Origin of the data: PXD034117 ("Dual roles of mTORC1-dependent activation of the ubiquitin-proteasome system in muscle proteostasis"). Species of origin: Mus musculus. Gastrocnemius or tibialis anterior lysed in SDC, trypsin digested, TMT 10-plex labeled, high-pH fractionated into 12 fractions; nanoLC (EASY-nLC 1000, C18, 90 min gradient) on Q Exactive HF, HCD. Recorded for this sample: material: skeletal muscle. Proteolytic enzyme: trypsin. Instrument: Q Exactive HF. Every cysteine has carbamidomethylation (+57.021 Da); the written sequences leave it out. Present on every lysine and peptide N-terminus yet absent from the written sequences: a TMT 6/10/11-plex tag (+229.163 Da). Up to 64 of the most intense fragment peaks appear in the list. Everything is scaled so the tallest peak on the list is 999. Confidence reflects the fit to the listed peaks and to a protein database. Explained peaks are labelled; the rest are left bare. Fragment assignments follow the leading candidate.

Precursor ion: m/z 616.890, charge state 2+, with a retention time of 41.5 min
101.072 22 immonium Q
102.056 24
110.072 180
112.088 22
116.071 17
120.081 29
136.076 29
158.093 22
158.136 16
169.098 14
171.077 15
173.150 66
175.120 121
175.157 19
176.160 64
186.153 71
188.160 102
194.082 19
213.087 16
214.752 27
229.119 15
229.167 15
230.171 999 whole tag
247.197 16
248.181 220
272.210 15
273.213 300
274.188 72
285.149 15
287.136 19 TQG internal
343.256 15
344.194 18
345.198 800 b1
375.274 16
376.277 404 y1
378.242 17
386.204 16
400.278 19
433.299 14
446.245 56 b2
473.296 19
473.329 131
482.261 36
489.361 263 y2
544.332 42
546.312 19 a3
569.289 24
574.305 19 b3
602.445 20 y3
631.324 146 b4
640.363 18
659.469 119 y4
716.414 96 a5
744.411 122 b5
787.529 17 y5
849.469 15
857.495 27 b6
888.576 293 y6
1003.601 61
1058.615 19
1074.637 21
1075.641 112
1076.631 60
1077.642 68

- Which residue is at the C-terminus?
  That is lysine (K).

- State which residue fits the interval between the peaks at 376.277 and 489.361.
  Here the gap is 113.084, a match for leucine or isoleucine (L/I) with its residue mass of 113.084.

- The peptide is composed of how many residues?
  The peptide is 7 residues long.

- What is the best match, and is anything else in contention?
  N[Deamidated]TQGILK
Chance of being right: 99%

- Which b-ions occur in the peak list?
  b1, b2, b3, b4, b5 and b6.

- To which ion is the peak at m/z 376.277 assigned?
  The signal at m/z 376.277 corresponds to y1, namely the last residue (K), charge 1+.